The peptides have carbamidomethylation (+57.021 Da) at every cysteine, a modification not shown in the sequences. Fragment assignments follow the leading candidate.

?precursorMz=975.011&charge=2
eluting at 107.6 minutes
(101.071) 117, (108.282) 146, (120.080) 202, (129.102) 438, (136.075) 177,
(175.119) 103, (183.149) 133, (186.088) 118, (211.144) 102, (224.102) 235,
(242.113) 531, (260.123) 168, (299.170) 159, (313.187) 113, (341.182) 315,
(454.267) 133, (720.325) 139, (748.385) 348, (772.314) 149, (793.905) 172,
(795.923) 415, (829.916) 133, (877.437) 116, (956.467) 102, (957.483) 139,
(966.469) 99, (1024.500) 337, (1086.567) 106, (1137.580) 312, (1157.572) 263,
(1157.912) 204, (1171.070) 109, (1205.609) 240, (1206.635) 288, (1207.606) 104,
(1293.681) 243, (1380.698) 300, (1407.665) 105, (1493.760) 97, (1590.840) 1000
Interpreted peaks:
imm. F 120.080
y1-H2O 129.102
PL-CO internal 183.149
PL internal 211.144
b3-H2O 242.113
b3 260.123
b4-H2O 341.182
PLSGV internal 454.267
y6 748.385
y14++ 795.923
y7 877.437
y8 1024.500
y9 1137.580
y11 1293.681
y12 1380.698
y14 1590.840
Rank 1: ASTVPLSGVIFEPFEEVK
Confidence: 90%
Lower-ranked matches: none found
Modified residues: none | Calculated monoisotopic mass: 1948.0193 Da | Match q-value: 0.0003 | Neutral mass: 1948.007 Da | Residues whose order the peaks leave open: A1-T3, P5-L6, G8-V9, P13-K18

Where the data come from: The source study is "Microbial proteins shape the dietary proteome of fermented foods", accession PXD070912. Experimental condition: material: tempeh; extract: SDS lysate, S-Trap tryptic peptides. Proteins were cut into peptides with trypsin. Fragment spectra were generated by HCD and measured on Orbitrap Exploris 480.